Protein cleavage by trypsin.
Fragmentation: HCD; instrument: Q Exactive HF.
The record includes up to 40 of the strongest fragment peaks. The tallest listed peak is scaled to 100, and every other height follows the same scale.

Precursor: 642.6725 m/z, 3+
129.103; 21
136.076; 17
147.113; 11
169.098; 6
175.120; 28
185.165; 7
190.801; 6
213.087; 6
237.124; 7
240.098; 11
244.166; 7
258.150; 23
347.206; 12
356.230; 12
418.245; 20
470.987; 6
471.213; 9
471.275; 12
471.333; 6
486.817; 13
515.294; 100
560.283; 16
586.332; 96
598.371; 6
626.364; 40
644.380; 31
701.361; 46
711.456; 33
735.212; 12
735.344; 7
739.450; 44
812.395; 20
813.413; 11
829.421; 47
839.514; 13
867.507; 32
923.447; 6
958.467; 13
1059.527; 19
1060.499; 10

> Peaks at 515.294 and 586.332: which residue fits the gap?
With a residue mass of 71.037, alanine (A) matches the gap of 71.038.

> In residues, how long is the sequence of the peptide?
17 residues.

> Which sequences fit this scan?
{"VLREQLQTEQDAPAATR": "99%"}

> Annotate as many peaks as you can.
y1 175.120
y3 347.206
y4 418.245
y5 515.294
y5++ 258.150
y6 586.332
y7 701.361
y8 829.421
y9 958.467
y10 1059.527
b5 626.364
b6 739.450
b7 867.507
y8-NH3 812.395
a2 185.165
a5 598.371
a6 711.456
a7 839.514
int(AP) 169.098

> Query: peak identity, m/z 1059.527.
The identity of the m/z 1059.527 peak is y10: the last 10 residues (TEQDAPAATR), charge 1+.

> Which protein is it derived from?
E3 ubiquitin-protein ligase RNF170 (RNF170, Q96K19), residues 62 to 78.

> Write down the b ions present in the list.
b5, b6 and b7.

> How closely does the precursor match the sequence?
The computed m/z is 642.6728; the error is therefore -0.5 ppm.